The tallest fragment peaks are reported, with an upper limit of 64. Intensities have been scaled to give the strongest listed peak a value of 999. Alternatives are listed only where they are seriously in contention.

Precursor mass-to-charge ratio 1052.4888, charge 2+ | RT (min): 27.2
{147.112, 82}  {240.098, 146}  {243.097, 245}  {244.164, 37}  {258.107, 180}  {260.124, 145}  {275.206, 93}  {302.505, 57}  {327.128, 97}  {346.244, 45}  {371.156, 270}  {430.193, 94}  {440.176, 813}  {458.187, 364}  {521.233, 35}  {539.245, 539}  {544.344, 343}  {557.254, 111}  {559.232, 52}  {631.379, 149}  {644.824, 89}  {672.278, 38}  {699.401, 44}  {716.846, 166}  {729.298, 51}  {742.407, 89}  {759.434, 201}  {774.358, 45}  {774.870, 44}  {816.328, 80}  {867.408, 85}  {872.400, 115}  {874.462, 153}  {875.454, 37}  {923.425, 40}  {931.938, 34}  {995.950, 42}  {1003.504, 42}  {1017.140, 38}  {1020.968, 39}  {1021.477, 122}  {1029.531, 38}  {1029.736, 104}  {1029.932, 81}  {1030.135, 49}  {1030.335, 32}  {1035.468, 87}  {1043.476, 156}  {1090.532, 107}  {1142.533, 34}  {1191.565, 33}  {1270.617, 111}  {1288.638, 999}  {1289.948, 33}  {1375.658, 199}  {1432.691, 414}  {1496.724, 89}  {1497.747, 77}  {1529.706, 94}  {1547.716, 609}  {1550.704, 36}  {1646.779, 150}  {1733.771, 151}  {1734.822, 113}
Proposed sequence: (ac)-AEQSVDGSPTSEDQSPTAKK (very high)
Modifications: acetylation on the N-terminus; Precursor error: +1.3 ppm; Explained intensity: 80%; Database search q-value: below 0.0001; From protein: m7GpppX diphosphatase (100121865, A0A7M7GFC5); Protein positions: 2-21; Neutral mass: 2102.963 Da; Residues whose order the peaks leave open: P16-T17
Explained peaks:
y12: 1288.638
b4-H2O: 440.176
y15: 1547.716
b5-H2O: 539.245
y14: 1432.691
b4: 458.187
y5: 544.344
b3: 371.156
b2: 243.097
y7: 759.434
y13: 1375.658
internal EQ: 258.107
y14^2: 716.846
precursor-H2O^2: 1043.476
y8: 874.462
y16: 1646.779
y6: 631.379
internal EQ-H2O: 240.098
y12-H2O: 1270.617
b5: 557.254
y10: 1090.532
a4: 430.193
y15-H2O: 1529.706
y2: 275.206
y12^2: 644.824
y7-NH3: 742.407
y17^2: 867.408
y1: 147.112
b8: 816.328
b7: 729.298
y3: 346.244
y15^2: 774.358
y9: 1003.504
y19^2: 995.950
b6: 672.278
y11: 1191.565

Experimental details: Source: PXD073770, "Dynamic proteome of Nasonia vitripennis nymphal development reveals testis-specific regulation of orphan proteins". The sample analysed here came from Nasonia vitripennis. Tissues crushed in liquid nitrogen, lysed in PBS with 0.1% SDS and protease inhibitors; 15 µg short-run SDS-PAGE, single band in-gel reduced, alkylated, trypsin-digested; label-free nanoLC-MS/MS on Q Exactive HF. Cleaved with trypsin. Instrument of acquisition: Q Exactive HF.